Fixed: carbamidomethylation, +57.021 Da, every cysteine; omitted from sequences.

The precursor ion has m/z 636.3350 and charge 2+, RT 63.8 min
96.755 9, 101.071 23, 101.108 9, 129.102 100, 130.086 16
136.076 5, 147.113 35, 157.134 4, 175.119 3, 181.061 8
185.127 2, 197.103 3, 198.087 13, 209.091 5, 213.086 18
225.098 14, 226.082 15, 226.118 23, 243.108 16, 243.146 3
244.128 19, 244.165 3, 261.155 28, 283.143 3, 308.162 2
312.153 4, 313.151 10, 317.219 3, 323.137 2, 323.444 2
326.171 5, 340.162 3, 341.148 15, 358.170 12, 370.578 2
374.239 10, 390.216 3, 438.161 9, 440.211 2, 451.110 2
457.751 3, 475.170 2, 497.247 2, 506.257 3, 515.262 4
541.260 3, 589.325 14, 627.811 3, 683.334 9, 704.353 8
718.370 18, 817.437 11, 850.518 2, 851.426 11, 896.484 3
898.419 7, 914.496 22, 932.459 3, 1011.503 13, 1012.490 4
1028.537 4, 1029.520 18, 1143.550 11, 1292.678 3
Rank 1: KDNPLDSQLNK
Probability: 0.99
Other possibilities: none
PTMs: none; Chemical formula: C53H90N16O20
Fragment annotation:
  129.10 y1-18
  147.11 y1
  261.16 y2
  226.12 b2-18
  101.07 imm(Q)
  914.50 y8
  244.13 b2
  130.09 y1-17
  341.15 b3-17
  589.33 y5
  1011.50 b9
  358.17 b3
  1143.55 y10
  817.44 y7
  374.24 y3
  101.11 a1
  683.33 b6
  704.35 y6
  898.42 b8
  326.17 internal PLD
  1028.54 y9
  506.26 b9(2+)
  457.75 y8(2+)
  541.26 internal PLDSQ
  627.81 p-17(2+)
  340.16 b3-18
  243.15 y2-18
  896.48 y8-18
  497.25 b9-18(2+)
  440.21 internal DNPL

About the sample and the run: Source species: Trichoplax sp. H2. Protein digestion was performed with trypsin. Spectra were recorded on Q Exactive using HCD fragmentation.